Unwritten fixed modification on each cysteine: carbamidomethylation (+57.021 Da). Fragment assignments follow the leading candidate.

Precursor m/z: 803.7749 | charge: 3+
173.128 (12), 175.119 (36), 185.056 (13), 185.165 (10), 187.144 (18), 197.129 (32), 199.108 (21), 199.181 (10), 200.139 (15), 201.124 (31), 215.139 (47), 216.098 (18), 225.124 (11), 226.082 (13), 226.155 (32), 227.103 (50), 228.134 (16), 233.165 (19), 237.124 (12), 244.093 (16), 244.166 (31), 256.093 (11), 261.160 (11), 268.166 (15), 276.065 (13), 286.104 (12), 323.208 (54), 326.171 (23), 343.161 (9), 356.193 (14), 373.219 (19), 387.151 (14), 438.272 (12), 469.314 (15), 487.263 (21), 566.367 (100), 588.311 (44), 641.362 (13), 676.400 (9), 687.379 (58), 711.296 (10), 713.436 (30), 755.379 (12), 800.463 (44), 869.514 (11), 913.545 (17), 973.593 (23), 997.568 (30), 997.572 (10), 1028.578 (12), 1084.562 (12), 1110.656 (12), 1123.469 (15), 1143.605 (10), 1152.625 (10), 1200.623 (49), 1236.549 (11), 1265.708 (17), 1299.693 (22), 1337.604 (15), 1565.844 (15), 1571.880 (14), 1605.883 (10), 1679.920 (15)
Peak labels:
175.119	y1
373.219	y3
487.263	y4
588.311	y5
687.379	y6
800.463	y7
913.545	y8
1028.578	y9
1143.605	y10
1200.623	y11
1299.693	y12
215.139	b2
869.514	b9
997.568	b10
1110.656	b11
356.193	y3-NH3
197.129	b2-H2O
268.166	b3-H2O
187.144	a2
343.161	internal-DVQ
387.151	internal-VGDD
Candidate: LTAAIGKDVQIVGDDLLVTNPTR, fairly confident
PTMs: none
Elemental formula: C105H181N29O35
Theoretical neutral mass: 2408.3275 Da
Error: -10.2 ppm
Explained intensity: 39%
Backbone bonds with an ion: 14 of 22
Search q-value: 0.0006
Measured neutral mass: 2408.303 Da
Residues the ladder does not order: L1-T2, A3-V9, P21-T22

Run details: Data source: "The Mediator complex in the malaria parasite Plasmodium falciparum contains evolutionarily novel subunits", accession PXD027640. Species sampled: Plasmodium falciparum 3D7. Conditions of this sample: strain: 3D7; genotype: PfMed31 HA-tagged; treatment: bait: PfMed31-HA. The protease here was trypsin. Acquisition instrument: Q Exactive.